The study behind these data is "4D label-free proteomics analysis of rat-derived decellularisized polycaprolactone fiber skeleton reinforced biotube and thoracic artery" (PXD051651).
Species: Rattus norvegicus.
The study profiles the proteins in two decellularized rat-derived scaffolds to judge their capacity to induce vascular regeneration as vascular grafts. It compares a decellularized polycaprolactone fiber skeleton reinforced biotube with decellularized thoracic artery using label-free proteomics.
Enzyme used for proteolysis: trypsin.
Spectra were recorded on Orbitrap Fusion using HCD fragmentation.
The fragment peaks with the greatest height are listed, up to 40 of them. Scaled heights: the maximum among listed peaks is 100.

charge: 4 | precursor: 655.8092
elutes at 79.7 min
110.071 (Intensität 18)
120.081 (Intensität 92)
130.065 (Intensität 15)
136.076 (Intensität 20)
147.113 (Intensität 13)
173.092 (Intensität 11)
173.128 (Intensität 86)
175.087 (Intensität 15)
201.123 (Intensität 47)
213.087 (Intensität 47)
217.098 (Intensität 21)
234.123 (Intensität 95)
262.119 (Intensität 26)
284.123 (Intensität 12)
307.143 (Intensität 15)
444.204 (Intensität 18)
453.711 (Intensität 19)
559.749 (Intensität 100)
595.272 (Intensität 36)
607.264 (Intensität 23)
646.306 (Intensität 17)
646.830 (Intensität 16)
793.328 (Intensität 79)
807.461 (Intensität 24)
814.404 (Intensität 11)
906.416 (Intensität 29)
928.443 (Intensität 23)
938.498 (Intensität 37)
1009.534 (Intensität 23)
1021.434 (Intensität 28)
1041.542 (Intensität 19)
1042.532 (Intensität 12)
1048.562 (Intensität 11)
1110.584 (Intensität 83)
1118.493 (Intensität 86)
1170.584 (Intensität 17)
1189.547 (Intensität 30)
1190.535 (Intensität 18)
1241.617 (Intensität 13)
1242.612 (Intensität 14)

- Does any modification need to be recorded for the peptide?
  Affirmative: carbamidomethylation on C21.

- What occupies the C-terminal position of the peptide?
  K (lysine).

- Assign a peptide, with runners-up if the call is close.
  NFDTSLHIFNLEAPDIGEYHC[+57.0215]K 99%

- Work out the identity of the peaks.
  imm. H at 110.07, imm. F at 120.08, imm. Y at 136.08, y1 at 147.11, internal-PD at 213.09, a2 at 234.12, b2 at 262.12, internal-APD at 284.12, y2 at 307.14, y3 at 444.20, y7²⁺ at 453.71, y9²⁺ at 559.75, y10²⁺ at 595.27, y4 at 607.26, y6 at 793.33, y7 at 906.42, b8 at 928.44, y8 at 1021.43, y9 at 1118.49, b10 at 1189.55
Another precursor seems to contribute: TVTAMDVVYALK/2 at m/z 655.86, with b2 at 201.12, y7 at 807.46, y8 at 938.50, y9 at 1009.53, y10 at 1110.58